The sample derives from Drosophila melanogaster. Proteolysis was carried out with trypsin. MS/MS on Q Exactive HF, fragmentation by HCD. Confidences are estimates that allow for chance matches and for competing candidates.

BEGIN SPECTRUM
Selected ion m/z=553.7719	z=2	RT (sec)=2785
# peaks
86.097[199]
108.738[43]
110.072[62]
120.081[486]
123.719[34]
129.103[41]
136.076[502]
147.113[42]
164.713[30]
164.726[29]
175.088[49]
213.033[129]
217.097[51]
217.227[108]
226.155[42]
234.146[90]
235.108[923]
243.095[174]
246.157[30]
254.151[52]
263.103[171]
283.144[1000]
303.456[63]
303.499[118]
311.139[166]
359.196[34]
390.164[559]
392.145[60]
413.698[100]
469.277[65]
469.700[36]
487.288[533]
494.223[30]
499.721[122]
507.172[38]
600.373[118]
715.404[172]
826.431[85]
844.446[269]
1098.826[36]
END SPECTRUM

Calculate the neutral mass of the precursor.
Result 1105.529 Da; calc: (m/z − 1.00728) × 2.

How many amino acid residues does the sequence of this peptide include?
A total of 10 residues.

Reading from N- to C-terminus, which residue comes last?
Lysine (K).

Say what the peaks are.
147.113 y1 | 234.146 y2 | 487.288 y5 | 600.373 y6 | 715.404 y7 | 844.446 y8 | 263.103 b2 | 392.145 b3 | 507.172 b4 | 129.103 y1-H2O | 469.277 y5-H2O | 826.431 y8-H2O | 235.108 a2 | 254.151 int. PGV | 86.097 Imm-L/I | 120.081 Imm-F

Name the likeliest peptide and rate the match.
DFEDLPGVSK [99%]